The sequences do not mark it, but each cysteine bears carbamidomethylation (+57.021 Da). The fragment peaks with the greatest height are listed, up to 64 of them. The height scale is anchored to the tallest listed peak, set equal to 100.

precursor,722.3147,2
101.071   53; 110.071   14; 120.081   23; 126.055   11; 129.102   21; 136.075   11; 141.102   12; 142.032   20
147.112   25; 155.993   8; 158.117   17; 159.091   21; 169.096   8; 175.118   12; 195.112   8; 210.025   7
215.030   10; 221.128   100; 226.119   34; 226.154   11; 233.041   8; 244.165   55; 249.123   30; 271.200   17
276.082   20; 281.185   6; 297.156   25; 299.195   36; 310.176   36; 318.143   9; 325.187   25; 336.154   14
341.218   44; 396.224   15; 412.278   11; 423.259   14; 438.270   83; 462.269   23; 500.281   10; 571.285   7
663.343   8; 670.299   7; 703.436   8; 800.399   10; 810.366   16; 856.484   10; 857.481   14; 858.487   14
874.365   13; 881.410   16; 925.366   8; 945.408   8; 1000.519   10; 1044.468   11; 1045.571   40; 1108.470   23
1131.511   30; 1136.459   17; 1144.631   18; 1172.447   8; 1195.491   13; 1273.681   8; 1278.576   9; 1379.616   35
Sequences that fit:
1. TFSYAGFEM[+15.9949]QPK and a sodium ion in place of a proton (+21.982 Da), position not fixed by the fragments (strong)
Protein: T-complex protein 1 subunit eta (Cct7, P80313) | Organism: Mus musculus | Measured neutral mass: 1442.615 Da
Identified fragments: 147.112 is y1; 244.165 is y2; 874.365 is y7; 945.408 is y8; 1108.470 is y9; 249.123 is b2; 336.154 is b3; 925.366 is b8; 129.102 is y1-H2O; 226.154 is y2-H2O; 881.410 is y8-CH4SO; 1044.468 is y9-CH4SO; 1131.511 is y10-CH4SO; 1278.576 is y11-CH4SO; 318.143 is b3-H2O; 1136.459 is b10-CH4SO; 221.128 is a2; 101.071 is imm(Q); 120.081 is imm(F); 136.075 is imm(Y)

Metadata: Sample species: Mus musculus. The sample: material: testis; genotype: wild type; extract: PDCD5 immunoprecipitate. The proteins were cleaved with trypsin. Measurements were performed with Q Exactive Plus as the instrument. Fragment peaks have been charge-reduced to 1+ wherever their charge could be determined.